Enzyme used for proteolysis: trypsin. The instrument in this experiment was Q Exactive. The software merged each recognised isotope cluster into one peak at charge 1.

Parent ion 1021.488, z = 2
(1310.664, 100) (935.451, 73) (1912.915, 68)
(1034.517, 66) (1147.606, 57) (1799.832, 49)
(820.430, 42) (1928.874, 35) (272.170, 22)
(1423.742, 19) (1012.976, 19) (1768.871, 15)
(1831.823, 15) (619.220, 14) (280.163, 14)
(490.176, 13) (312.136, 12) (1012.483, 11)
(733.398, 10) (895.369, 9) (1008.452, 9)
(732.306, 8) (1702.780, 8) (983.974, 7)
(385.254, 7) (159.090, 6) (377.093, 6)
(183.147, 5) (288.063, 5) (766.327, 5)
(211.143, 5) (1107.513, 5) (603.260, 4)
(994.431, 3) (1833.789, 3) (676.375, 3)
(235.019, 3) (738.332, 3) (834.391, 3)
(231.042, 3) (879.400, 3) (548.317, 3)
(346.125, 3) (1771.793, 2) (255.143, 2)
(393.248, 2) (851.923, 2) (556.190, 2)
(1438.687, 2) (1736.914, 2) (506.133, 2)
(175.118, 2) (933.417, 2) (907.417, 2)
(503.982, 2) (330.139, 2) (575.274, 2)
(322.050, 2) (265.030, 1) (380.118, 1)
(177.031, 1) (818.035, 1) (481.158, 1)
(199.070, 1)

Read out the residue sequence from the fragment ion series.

The precursor has m/z 1021.488 and charge 2+, which gives a neutral mass of 2040.961 Da.

y ions: C-terminus first, starting mass water plus a proton (19.018):
y1 175.118: +156.100 = R
y2 272.170: +97.052 = P
y3 385.254: +113.084 = L/I
y4 548.317: +163.063 = Y
y ion 676.375: +128.058 = possibly Q, or A + G
y ion 733.398: +57.023 = G
y ion 820.430: +87.032 = S
y ion 935.451: +115.021 = D
y ion 1034.517: +99.066 = V
y ion 1147.606: +113.089 = L/I
y ion 1310.664: +163.058 = Y
y ion 1423.742: +113.078 = L/I
y ion 1831.823: +408.081 = C(+305.07)
y ion 1928.874: +97.051 = P
Last y ion to whole peptide (MH+): 113.09 = L/I

In the b series, reading runs from the N-terminus and begins at a proton (1.007):
b2 211.143: +210.136 = possibly L/I + P
b3 619.220: +408.077 = C(+305.07)
b4 732.306: +113.086 = L/I
b5 895.369: +163.063 = Y
b6 1008.452: +113.083 = L/I
b7 1107.513: +99.061 = V

Partial sequence: LPC[+305.0682]LYLVDSG{128.058}YLPR. L is written for L/I.

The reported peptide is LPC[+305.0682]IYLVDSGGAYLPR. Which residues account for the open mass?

128.058: GA, 128.059 by calculation
Peptide mass: 2040.965 Da (calculated).

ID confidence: good, 90%
Annotated peaks:
1310.664  y12
935.451  y9
1034.517  y10
1147.606  y11
820.430  y8
1928.874  y15
272.170  y2
1423.742  y13
1012.976  precursor-NH3++
1831.823  y14
619.220  b3
1012.483  precursor-H2O++
733.398  y7
895.369  b5
1008.452  b6
732.306  b4
385.254  y3
183.147  a2
211.143  b2
1107.513  b7
994.431  internal PC[+305.0682]IYLV
676.375  y6
548.317  y4
255.143  y2-NH3
506.133  internal PC[+305.0682]
175.118  y1
907.417  y14-H2O++